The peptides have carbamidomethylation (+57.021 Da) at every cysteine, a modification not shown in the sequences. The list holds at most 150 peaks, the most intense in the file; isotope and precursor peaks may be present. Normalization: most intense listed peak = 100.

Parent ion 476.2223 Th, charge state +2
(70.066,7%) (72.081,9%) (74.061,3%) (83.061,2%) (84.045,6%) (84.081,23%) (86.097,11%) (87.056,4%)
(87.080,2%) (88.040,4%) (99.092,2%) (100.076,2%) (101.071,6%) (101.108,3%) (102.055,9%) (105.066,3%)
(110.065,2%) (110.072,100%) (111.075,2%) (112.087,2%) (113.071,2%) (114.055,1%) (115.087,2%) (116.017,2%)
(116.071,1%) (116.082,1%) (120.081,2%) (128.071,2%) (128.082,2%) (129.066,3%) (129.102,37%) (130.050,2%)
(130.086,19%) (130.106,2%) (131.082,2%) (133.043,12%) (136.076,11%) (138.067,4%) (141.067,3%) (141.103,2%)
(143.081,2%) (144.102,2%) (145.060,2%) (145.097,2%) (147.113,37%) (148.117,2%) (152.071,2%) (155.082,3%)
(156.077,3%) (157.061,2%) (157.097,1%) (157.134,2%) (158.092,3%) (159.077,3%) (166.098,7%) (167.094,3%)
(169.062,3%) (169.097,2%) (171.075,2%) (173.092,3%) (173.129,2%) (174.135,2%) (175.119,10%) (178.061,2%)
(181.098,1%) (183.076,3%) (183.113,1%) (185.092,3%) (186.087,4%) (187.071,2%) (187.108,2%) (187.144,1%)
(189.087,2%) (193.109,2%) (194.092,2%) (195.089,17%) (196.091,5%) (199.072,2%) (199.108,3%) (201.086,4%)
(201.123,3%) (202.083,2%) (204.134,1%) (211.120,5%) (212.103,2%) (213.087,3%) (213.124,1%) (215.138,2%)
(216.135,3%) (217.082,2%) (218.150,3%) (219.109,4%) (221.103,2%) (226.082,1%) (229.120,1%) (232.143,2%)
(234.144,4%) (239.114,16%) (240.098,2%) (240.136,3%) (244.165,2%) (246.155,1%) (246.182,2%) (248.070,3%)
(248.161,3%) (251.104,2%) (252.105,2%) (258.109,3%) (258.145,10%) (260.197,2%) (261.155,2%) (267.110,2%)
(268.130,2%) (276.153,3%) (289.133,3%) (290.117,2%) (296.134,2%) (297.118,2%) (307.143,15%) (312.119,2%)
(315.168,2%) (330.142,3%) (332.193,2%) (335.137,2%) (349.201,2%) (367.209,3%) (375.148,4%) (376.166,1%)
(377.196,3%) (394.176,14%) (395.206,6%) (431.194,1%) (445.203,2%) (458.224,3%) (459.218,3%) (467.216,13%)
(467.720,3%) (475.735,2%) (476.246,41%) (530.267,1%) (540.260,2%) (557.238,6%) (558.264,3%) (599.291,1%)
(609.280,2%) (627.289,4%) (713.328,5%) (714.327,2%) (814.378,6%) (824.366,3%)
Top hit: HTGVYSCK
Posterior probability: 99%
Competing matches: none close
Elemental formula: C40H62N12O13S; Calculated mass: 950.4280 Da; Mass error: +2.1 ppm; Backbone bonds with an ion: 7 of 7; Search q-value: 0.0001; Observed mass: 950.430 Da
Peak labels:
72.081: Imm-V
74.061: Imm-T
84.081: Imm-K-NH3
101.108: Imm-K
110.072: Imm-H
111.075: Imm-H isotope
129.102: y1-H2O
130.086: y1-NH3
130.106: y1-H2O isotope
131.082: internal TG-CO
133.043: Imm-C(cam)
136.076: Imm-Y
141.067: internal TG-H2O
147.113: y1
148.117: y1 isotope
157.097: internal GV
159.077: internal TG
211.120: a2
221.103: b2-H2O
239.114: b2
240.136: internal TGV-H2O
248.070: internal SC
251.104: internal YS
258.145: internal TGV
289.133: y2-H2O
290.117: y2-NH3
296.134: b3
307.143: y2
367.209: a4
376.166: y3-H2O
377.196: b4-H2O
394.176: y3
395.206: b4
467.216: parent-H2O 2+
467.720: parent-H2O 2+ isotope
540.260: b5-H2O
557.238: y4
558.264: b5
627.289: b6-H2O
713.328: y6
714.327: y6 isotope
814.378: y7

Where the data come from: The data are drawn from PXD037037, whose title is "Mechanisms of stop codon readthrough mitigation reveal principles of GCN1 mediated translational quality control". The study's record names Caenorhabditis elegans and Homo sapiens. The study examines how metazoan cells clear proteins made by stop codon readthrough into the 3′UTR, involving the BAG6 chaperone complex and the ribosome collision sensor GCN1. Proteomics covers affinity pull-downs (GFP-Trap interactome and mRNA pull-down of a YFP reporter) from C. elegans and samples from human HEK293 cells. Protease for the digest: trypsin. For these measurements the instrument was Q Exactive HF and fragmentation was done by HCD.